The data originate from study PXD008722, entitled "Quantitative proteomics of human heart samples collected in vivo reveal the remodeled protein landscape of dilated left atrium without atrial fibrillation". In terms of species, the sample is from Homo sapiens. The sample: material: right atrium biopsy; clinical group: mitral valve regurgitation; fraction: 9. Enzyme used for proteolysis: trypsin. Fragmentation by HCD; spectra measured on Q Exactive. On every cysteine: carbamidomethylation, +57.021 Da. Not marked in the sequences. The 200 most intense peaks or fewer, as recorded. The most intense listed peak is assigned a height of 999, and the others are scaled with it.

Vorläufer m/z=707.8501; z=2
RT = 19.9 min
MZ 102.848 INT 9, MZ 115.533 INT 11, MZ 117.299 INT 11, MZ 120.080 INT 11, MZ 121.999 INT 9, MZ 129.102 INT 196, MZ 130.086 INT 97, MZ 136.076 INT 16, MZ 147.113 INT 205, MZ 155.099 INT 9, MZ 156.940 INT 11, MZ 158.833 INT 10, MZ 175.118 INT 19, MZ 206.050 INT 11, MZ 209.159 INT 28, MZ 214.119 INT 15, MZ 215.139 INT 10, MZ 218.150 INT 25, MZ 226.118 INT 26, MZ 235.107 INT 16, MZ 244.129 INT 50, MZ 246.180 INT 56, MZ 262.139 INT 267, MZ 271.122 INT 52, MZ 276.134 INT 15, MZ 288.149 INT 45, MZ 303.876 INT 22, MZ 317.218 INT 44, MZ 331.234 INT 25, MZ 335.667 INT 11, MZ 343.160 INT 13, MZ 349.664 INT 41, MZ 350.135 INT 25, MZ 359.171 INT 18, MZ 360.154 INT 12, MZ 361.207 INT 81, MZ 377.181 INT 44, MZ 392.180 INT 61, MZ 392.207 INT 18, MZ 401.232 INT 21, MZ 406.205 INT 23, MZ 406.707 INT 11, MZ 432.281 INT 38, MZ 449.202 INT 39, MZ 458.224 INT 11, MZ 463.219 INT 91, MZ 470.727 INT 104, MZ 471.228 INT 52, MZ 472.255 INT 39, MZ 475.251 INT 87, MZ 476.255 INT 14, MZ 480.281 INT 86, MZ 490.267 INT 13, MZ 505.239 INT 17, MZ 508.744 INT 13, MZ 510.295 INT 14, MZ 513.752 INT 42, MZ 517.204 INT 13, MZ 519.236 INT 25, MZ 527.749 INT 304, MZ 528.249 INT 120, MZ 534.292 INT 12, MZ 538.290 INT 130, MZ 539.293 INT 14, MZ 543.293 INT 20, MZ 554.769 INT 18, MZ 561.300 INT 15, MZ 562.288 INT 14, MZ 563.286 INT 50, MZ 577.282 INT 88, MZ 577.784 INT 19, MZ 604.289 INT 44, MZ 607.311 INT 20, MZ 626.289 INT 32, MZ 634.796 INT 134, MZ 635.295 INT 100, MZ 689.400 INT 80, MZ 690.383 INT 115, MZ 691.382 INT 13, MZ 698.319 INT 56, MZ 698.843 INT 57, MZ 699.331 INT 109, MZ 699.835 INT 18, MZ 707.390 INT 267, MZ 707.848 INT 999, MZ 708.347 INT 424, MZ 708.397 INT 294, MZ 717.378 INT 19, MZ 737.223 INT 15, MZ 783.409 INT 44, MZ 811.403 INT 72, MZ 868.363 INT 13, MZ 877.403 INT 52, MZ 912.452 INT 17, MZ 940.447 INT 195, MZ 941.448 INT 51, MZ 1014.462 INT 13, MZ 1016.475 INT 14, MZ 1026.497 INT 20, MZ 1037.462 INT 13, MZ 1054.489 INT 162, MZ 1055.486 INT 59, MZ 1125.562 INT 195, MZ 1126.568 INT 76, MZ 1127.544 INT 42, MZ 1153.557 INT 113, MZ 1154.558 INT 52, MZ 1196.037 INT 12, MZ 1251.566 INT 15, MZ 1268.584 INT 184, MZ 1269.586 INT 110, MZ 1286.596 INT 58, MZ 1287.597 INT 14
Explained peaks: parent^2+ at 707.848, parent^2+ 13C at 708.347, b8^2+ at 527.749, y2 at 262.139, y1 at 147.113, y1-H2O at 129.102, b7 at 940.447, a9 at 1125.562, b10 at 1268.584, b8 at 1054.489, b10^2+ at 634.796, b4 at 538.290, b8^2+ 13C at 528.249, b9 at 1153.557, b10 13C at 1269.586, parent-NH3^2+ at 699.331, b7^2+ at 470.727, b10^2+ 13C at 635.295, y1-NH3 at 130.086, b9^2+ at 577.282, y4 at 475.251, y3 at 361.207, a9 13C at 1126.568, b6 at 811.403, b8 13C at 1055.486, parent-H2O^2+ at 698.843, b5 at 698.319, b7^2+ 13C at 471.228, y7 at 877.403, b2-NH3 at 271.122, b9 13C at 1154.558, b7 13C at 941.448, y2-H2O at 244.129, b2 at 288.149, y5 at 604.289, a6 at 783.409, y9 at 1127.544, b5^2+ at 349.664, b8-NH3^2+ at 519.236, b6^2+ at 406.205, b3 at 401.232, a8 at 1026.497, b9^2+ 13C at 577.784, y6 at 717.378, parent-NH3^2+ 13C at 699.835, a7 at 912.452, b10-NH3 at 1251.566, internal NV at 214.119, b4 13C at 539.293, y4 13C at 476.255, a4 at 510.295, internal CLEN at 517.204, internal ENV at 343.160, b8-NH3 at 1037.462, y8 at 1014.462, y4-NH3 at 458.224, b6^2+ 13C at 406.707
Peptide: MRIHCLENVDK
Confidence: secure
Other contenders: nothing close
Modifications: only the fixed ones; Theoretical neutral mass: 1413.6857 Da; Mass error: -0.0 ppm; Matched intensity: 73%